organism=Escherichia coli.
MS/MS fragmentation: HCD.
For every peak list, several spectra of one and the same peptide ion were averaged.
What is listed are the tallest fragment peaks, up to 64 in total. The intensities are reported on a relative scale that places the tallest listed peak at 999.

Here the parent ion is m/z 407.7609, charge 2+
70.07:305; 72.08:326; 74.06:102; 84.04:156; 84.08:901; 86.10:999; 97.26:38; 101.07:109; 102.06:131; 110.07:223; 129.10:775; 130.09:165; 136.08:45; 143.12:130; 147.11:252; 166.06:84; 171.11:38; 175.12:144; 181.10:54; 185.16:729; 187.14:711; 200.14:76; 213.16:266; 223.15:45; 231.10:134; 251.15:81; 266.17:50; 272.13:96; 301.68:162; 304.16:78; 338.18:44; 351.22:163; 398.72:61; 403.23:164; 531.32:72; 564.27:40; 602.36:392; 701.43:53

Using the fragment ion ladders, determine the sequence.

The precursor, m/z 407.7609 with charge state 2+, has neutral mass 813.507 Da.

Start at 19.018 (water plus a proton) and follow the y series from the C-terminus:
y1 175.12: +156.10 = R
y2 304.16: +129.04 = E
y3 403.23: +99.07 = V
y4 531.32: +128.09 = K
y5 602.36: +71.04 = A
y6 701.43: +99.07 = V
Spacing between the final y ion and MH+: 113.08 = L/I

It matches IVAKVER, which is 813.507 Da by calculation. Note that the steps do not separate L from I.

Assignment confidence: firm
Peak identities: V immonium (72.08) | E-H2O immonium (84.04) | K-NH3 immonium (84.08) | L/I immonium (86.10) | E immonium (102.06) | int VA-CO (143.12) | int VA (171.11) | y1 (175.12) | a2 (185.16) | int AK (200.14) | b2 (213.16) | y4²⁺ (266.17) | y5²⁺ (301.68) | y2 (304.16) | y6²⁺ (351.22) | y3 (403.23) | y4 (531.32) | y5 (602.36) | y6 (701.43)